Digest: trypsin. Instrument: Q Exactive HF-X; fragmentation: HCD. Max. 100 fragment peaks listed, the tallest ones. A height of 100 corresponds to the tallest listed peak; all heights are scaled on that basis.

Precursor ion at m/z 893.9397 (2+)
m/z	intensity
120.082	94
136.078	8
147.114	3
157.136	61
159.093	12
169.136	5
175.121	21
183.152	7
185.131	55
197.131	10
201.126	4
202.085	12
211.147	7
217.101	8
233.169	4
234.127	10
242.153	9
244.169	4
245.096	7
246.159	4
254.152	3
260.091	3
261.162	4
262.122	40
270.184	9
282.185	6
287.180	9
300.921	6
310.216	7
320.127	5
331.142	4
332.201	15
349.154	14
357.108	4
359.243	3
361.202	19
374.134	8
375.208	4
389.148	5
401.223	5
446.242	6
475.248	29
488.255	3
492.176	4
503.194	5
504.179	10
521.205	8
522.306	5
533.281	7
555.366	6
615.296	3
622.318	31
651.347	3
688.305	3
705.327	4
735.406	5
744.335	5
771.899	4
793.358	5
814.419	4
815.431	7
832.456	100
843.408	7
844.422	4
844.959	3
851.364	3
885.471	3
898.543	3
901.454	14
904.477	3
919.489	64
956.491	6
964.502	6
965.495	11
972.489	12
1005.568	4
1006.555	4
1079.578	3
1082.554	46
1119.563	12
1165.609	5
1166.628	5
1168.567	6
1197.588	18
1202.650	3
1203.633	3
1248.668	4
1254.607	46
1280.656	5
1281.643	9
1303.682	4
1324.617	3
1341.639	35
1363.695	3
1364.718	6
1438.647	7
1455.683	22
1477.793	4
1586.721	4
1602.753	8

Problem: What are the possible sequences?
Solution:
1) AIFNSGDYSPIFNWR	99%

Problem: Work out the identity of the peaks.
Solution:
175.121,y1
361.202,y2
475.248,y3
622.318,y4
735.406,y5
832.456,y6
919.489,y7
1082.554,y8
1197.588,y9
1254.607,y10
1341.639,y11
1455.683,y12
1602.753,y13
185.131,b2
332.201,b3
446.242,b4
533.281,b5
705.327,b7
815.431,y6-NH3
1324.617,y11-NH3
1438.647,y12-NH3
688.305,b7-NH3
851.364,b8-NH3
157.136,a2
183.152,int PI-CO
202.085,int NS
211.147,int PI
233.169,int IF-CO
234.127,int FN-CO
260.091,int SGD
261.162,int IF
262.122,int FN
331.142,int FNS-H2O
349.154,int FNS
374.134,int NSGD
375.208,int IFN
120.082,imm F
136.078,imm Y
159.093,imm W

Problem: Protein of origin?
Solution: Metal-dependent carboxypeptidase (KII88_07630, A0AB35G0K7, Leuconostoc gelidum), residues 440 to 454; the same sequence is also encoded elsewhere (other genes: 2).

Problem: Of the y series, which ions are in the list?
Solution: y1, y2, y3, y4, y5, y6, y7, y8, y9, y10, y11, y12 and y13.

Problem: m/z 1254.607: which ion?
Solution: Ion y10 is the peak at m/z 1254.607: the last 10 residues (GDYSPIFNWR), charge 1+.

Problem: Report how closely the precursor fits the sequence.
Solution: The error is +9.7 ppm, given a calculated m/z of 893.9310.